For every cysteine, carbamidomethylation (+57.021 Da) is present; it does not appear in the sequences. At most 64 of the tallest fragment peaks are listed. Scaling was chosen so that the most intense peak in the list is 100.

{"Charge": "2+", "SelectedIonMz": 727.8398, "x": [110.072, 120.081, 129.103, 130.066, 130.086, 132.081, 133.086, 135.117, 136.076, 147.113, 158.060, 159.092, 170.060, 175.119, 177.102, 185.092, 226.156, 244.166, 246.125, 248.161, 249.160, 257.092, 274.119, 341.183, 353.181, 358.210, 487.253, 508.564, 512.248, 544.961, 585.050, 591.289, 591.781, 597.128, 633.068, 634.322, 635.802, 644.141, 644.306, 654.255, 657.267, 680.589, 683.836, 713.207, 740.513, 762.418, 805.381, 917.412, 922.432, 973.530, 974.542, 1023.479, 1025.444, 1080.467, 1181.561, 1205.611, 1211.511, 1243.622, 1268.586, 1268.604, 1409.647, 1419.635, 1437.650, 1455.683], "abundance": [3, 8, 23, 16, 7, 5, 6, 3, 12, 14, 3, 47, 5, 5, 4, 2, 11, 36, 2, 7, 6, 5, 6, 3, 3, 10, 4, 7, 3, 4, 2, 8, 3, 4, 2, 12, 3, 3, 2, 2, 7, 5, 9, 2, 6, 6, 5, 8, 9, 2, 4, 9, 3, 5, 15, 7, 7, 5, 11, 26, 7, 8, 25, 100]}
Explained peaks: y1+ +K (147.11); y2+ +P (244.17); y3+ +N (358.21); y4+ +E (487.25); y5+ +F (634.32); y6+ +K (762.42); y7+ +C (922.43); y8+ +T (1023.48); y8++ (512.25); y10+ +GT (1181.56); y10++ (591.29); y11+ +S (1268.59); b2+ +WS (274.12); b10+ (1211.51); y1-H2O+ (129.10); y1-NH3+ (130.09); y2-H2O+ (226.16); y3-NH3+ (341.18); b9-NH3+ (1080.47); a2+ (246.13); immonium F (120.08); immonium W (159.09)
Candidate sequences:
1. WSGTTCKFENPK, probability 99%
PTMs: only the fixed ones | Calculated mass: 1453.6660 Da | Precursor mass error: -0.7 ppm | Explained intensity: 43% | Cleavages seen: 10 of 11 | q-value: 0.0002 | Precursor neutral mass: 1453.665 Da | Residues the ladder does not order: G3-T4

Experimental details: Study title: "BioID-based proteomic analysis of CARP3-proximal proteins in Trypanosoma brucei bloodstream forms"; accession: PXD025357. Sample: Trypanosoma brucei. Sample details: material: cells; time: bloodstream form. Proteolysis: trypsin. Measurements were performed with Q Exactive as the instrument. Processing: isotope clusters collapsed and converted to charge 1; other peaks left as measured.